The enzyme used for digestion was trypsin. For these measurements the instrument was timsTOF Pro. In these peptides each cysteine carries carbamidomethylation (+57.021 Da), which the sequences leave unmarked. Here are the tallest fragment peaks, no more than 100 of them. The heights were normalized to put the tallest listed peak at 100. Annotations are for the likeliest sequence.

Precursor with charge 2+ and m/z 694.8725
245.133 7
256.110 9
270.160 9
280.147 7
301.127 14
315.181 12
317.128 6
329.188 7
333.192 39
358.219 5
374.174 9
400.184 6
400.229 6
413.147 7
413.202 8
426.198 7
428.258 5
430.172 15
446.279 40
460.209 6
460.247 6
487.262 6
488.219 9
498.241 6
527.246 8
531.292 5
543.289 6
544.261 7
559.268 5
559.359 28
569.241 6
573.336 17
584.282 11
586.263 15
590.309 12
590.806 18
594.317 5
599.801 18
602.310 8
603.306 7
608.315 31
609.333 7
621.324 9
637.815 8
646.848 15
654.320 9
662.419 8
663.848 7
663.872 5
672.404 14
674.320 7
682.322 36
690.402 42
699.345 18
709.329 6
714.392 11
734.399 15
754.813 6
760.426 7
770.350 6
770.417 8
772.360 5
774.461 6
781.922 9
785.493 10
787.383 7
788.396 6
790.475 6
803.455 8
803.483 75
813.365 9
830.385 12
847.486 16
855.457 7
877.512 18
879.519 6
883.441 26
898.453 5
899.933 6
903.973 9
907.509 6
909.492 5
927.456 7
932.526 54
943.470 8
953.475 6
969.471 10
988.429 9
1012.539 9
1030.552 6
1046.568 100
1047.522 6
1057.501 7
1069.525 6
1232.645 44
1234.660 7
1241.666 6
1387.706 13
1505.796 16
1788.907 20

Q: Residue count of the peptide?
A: The peptide has 11 residues.

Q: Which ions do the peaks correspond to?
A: 333.192 is y(2) | 446.279 is y(3) | 559.359 is y(4) | 690.402 is y(5) | 803.483 is y(6) | 932.526 is y(7) | 1046.568 is y(8) | 1232.645 is y(9) | 586.263 is b(5) | 699.345 is b(6) | 830.385 is b(7) | 943.470 is b(8) | 608.315 is y(9)-NH3^2 | 682.322 is b(6)-NH3 | 813.365 is b(7)-NH3 | 315.181 is a(3) | 245.133 is internal-LM | 301.127 is internal-WN | 374.174 is internal-ELM | 430.172 is internal-WNE | 488.219 is internal-NELM

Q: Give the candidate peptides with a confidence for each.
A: GVWNELMLIWK (0.99)

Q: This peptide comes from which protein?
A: Dynein heavy chain, cytoplasmic (EDS130_LOCUS21755, A0A814RNX3, Adineta ricciae), residues 1380 to 1390 (not unique: other genes encoding it, 8).

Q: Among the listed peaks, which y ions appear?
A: y2, y3, y4, y5, y6, y7, y8 and y9.

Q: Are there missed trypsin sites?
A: No missed sites.